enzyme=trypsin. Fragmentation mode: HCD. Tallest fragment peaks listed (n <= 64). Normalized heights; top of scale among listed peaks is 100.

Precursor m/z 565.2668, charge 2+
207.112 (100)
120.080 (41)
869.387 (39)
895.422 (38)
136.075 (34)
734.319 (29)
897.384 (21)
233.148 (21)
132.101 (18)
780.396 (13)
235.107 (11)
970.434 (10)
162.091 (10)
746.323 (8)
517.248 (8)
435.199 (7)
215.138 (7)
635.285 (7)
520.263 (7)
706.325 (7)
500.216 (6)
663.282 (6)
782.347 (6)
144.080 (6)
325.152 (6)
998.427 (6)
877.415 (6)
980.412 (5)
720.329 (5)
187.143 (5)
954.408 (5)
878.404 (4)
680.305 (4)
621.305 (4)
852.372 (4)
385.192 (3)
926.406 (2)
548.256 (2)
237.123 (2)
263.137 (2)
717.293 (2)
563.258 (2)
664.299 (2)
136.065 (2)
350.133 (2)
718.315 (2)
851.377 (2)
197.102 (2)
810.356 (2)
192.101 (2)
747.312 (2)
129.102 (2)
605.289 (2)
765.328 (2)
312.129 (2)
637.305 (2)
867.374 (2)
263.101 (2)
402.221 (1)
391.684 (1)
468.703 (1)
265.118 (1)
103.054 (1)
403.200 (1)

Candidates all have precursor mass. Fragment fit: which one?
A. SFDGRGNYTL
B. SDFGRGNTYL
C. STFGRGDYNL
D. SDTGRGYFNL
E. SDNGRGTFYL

Best fit: A

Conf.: confident, 99%
Labelled peaks: 120.080 imm F, 132.101 y1, 136.075 imm Y, 207.112 a2, 215.138 y2-H2O, 233.148 y2, 235.107 b2, 237.123 internal YT-CO, 263.101 internal FD, 265.118 internal YT, 350.133 b3, 385.192 internal GRGN, 563.258 b5, 706.325 a7, 717.293 b7-NH3, 734.319 b7, 780.396 y7, 869.387 a8, 877.415 y8-H2O, 878.404 y8-NH3, 895.422 y8, 897.384 b8, 970.434 a9, 980.412 b9-H2O, 998.427 b9